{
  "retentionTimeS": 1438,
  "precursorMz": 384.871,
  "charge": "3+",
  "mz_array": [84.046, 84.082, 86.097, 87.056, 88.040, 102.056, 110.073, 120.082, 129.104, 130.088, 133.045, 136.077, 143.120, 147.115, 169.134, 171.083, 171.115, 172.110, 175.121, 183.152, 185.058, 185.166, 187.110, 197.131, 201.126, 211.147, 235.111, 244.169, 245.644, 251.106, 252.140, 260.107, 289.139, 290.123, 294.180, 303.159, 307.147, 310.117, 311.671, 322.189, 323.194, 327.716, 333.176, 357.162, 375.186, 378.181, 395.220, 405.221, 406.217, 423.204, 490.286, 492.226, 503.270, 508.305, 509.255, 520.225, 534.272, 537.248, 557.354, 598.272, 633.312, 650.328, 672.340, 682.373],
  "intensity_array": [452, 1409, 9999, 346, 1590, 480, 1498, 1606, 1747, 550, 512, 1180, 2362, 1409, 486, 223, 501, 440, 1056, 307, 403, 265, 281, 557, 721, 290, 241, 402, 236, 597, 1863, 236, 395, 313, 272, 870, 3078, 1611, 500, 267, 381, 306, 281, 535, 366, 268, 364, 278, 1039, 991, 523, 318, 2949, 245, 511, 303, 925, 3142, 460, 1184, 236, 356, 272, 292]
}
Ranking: {"DGHLNLPVC(cam)K": "almost certain"}
Modified residues: carbamidomethylation on C9; Monoisotopic mass: 1151.5757 Da; Explained intensity: 66%; Bond coverage: 7 of 9; Organism: Homo sapiens; Termini: one end was not made by the enzyme
Annotated peaks: 84.082 = Imm-K-NH3 | 86.097 = Imm-L/I | 87.056 = Imm-N | 88.040 = a1 | 110.073 = Imm-H | 129.104 = y1-H2O | 130.088 = y1-NH3 | 133.045 = Imm-C(cam) | 147.115 = y1 | 169.134 = int(PV-CO) | 183.152 = int(LP-CO) | 197.131 = int(PV) | 211.147 = int(LP) | 252.140 = y4^2+ | 260.107 = int(VC(cam)) | 289.139 = y2-H2O | 290.123 = y2-NH3 | 307.147 = y2 | 310.117 = b3 | 357.162 = int(PVC(cam)) | 406.217 = y3 | 423.204 = b4 | 503.270 = y4 | 509.255 = a5 | 520.225 = b5-NH3 | 537.248 = b5 | 633.312 = b6-NH3 | 650.328 = b6

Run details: The sample analysed here came from Homo sapiens. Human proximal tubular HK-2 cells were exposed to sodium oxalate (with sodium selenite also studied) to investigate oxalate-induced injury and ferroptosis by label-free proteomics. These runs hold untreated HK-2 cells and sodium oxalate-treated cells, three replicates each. Conditions of this sample: strain: HK-2; material: cells; treatment: sodium oxalate. Enzyme used for proteolysis: trypsin. These are HCD spectra acquired on Q Exactive.